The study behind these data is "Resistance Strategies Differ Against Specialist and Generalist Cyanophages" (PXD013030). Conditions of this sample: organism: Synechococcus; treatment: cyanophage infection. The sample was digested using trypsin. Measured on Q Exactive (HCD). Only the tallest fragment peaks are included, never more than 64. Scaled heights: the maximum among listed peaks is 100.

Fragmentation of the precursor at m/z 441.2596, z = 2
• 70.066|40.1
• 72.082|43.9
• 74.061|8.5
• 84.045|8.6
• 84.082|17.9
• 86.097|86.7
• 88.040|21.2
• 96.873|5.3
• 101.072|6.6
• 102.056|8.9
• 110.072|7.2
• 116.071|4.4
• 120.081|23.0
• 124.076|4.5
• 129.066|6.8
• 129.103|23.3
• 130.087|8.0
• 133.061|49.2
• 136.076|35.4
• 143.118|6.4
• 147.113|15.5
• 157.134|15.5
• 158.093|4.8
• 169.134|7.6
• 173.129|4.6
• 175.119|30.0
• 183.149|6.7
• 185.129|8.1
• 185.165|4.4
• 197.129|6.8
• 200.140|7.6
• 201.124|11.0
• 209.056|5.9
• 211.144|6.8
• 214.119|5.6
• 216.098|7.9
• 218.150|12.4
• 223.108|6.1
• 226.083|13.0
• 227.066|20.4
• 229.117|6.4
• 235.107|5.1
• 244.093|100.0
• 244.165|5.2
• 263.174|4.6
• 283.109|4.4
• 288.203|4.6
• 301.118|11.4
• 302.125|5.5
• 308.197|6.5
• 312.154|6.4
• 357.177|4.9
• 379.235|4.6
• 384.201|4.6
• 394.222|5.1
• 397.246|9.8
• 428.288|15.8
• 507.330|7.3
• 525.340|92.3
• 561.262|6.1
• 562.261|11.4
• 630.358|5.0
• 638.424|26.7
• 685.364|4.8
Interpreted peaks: y1 (147.113); y2 (218.150); y4 (428.288); y5 (525.340); y5(2+) (263.174); y6 (638.424); b2 (244.093); b3 (357.177); y1-H2O (129.103); y1-NH3 (130.087); y2-H2O (200.140); y2-NH3 (201.124); b2-H2O (226.083); b2-NH3 (227.066); a1 (88.040); a2 (216.098); internal LA-CO (157.134); internal LP-CO (183.149); internal LA (185.129); internal LP (211.144); internal LPP (308.197); internal PPLA (379.235); Imm-P (70.066); Imm-Q-NH3 (84.045); Imm-K-NH3 (84.082); Imm-L/I (86.097); Imm-Q (101.072)
Candidate: DQLPPLAK
Probability: 99%
PTMs: none | Elemental formula: C40H68N10O12 | Cleavages seen: 5 of 7 | Residues the ladder does not order: D1-Q2, P5-L6